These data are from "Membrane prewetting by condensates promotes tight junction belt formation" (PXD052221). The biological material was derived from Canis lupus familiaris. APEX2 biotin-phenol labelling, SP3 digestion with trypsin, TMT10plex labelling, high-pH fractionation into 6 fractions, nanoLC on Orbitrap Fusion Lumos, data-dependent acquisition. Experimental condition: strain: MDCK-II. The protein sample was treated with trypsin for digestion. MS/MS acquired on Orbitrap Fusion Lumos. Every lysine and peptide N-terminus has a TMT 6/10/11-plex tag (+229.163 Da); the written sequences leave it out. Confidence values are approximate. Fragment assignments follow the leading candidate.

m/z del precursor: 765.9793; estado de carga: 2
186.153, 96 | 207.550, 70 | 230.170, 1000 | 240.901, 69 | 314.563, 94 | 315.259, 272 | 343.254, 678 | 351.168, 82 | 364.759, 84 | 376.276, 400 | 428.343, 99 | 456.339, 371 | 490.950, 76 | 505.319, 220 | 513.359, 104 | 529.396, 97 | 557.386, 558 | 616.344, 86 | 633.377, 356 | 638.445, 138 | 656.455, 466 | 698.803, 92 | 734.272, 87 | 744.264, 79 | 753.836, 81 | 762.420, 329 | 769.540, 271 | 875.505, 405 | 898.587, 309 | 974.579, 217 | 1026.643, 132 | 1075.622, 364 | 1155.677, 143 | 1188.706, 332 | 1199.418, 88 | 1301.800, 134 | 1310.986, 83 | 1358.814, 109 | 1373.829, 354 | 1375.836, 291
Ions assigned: {"y1": 376.276, "y2": 505.319, "y3": 633.377, "y4": 762.420, "y5": 875.505, "y6": 974.579, "y7": 1075.622, "y8": 1188.706, "b1": 343.254, "b2": 456.339, "b3": 557.386, "b4": 656.455, "b5": 769.540, "b6": 898.587, "b7": 1026.643, "b8": 1155.677, "b4-H2O": 638.445, "a1": 315.259, "a2": 428.343, "a3": 529.396, "whole tag": 230.170}
Best hit: LLTVLEQEK (99%)
Formula: C64[13C]8H125N13[15N]2O20
Calculated monoisotopic mass: 1529.9434 Da
Protein match: Replication factor C subunit 2 (RFC2, A0A8C0S4U6)
Species: Canis lupus
Precursor neutral mass: 1529.944 Da
Stretches of unproven order: none